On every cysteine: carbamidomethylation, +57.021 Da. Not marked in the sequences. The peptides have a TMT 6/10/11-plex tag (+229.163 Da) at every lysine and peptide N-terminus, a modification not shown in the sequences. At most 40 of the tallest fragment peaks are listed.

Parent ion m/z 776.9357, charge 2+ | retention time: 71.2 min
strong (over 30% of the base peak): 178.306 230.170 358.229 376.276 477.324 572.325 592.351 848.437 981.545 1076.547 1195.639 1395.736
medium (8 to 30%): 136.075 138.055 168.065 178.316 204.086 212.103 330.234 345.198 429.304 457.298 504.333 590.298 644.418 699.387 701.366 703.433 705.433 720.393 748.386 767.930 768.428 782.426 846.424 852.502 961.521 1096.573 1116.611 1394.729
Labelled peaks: 376.28 = y(1) +K | 477.32 = y(2) +T | 592.35 = y(3) +N(deam) | 705.43 = y(4) +L | 852.50 = y(5) +F | 981.55 = y(6) +E | 1096.57 = y(7) +D | 1195.64 = y(8) +V | 358.23 = b(1) +Q | 457.30 = b(2) +V | 572.33 = b(3) +D | 701.37 = b(4) +E | 848.44 = b(5) +F | 961.52 = b(6) +L | 1076.55 = b(7) +N(deam) | 330.23 = a(1) | 429.30 = a(2) | 767.93 = parent-H2O 2+ | 768.43 = parent-NH3 2+ | 230.17 = intact tag
First choice: QVDEFLN(deam)TK (confidence 0.99)
Modified residues: deamidation on N7
Molecular formula: C64[13C]8H115N13[15N]2O22
Calculated monoisotopic mass: 1551.8550 Da
Matched intensity: 66%
Bonds covered: 8 of 8
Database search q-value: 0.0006

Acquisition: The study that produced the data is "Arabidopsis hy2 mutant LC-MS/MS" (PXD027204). Source species: Arabidopsis thaliana. Sample conditions: strain: Col-4; material: seedlings; genotype: wild type; medium: half-strength Murashige and Skoog, 1% sucrose, agar; fraction: 5. Enzymatic digestion was performed using trypsin. The measurements used Orbitrap Fusion Lumos as the mass spectrometer and HCD for fragmentation.